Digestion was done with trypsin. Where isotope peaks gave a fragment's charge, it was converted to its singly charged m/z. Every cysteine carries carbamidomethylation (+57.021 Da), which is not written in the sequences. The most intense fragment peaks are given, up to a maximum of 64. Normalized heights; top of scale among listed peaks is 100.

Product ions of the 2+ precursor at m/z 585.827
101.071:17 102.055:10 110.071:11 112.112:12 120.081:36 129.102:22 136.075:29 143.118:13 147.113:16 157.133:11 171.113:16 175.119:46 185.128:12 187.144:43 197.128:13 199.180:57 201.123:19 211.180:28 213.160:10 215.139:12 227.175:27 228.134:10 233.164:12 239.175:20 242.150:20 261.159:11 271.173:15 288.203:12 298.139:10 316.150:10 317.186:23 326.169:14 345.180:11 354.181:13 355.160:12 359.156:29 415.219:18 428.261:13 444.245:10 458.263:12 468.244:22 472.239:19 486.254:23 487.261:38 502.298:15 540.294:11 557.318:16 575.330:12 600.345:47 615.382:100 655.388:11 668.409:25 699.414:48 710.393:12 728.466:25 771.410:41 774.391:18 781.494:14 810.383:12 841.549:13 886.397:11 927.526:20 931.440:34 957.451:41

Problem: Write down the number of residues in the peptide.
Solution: Length: 12 residues.

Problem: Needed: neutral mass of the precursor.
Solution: Evaluating 2 × (m/z − 1.00728) gives 1169.639 Da.

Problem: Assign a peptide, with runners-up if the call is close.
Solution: SGVDIVIGTPGR (0.99)

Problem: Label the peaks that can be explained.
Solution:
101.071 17 unknown
102.055 10 unknown
110.071 11 unknown
112.112 12 unknown
120.081 36 unknown
129.102 22 unknown
136.075 29 unknown
143.118 13 unknown
147.113 16 unknown
157.133 11 unknown
171.113 16 unknown
175.119 46 y(1)
185.128 12 unknown
187.144 43 unknown
197.128 13 unknown
199.180 57 unknown
201.123 19 unknown
211.180 28 unknown
213.160 10 unknown
215.139 12 unknown
227.175 27 unknown
228.134 10 unknown
233.164 12 unknown
239.175 20 unknown
242.150 20 unknown
261.159 11 unknown
271.173 15 unknown
288.203 12 unknown
298.139 10 unknown
316.150 10 unknown
317.186 23 unknown
326.169 14 unknown
345.180 11 unknown
354.181 13 unknown
355.160 12 unknown
359.156 29 b(4)
415.219 18 unknown
428.261 13 unknown
444.245 10 a(5)
458.263 12 unknown
468.244 22 unknown
472.239 19 b(5)
486.254 23 unknown
487.261 38 y(5)
502.298 15 unknown
540.294 11 unknown
557.318 16 unknown
575.330 12 unknown
600.345 47 y(6)
615.382 100 unknown
655.388 11 unknown
668.409 25 unknown
699.414 48 y(7)
710.393 12 unknown
728.466 25 unknown
771.410 41 unknown
774.391 18 unknown
781.494 14 unknown
810.383 12 unknown
841.549 13 unknown
886.397 11 unknown
927.526 20 y(9)
931.440 34 unknown
957.451 41 unknown

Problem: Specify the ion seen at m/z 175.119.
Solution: The ion y(1) accounts for m/z 175.119: the last residue (R), charge 1+.

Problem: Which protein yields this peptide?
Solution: RNA helicase (LOC104216693, A0A1U7VT55, Nicotiana sylvestris), residues 233 to 244 (shared; other genes: 2).

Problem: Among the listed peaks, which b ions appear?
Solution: b4 and b5.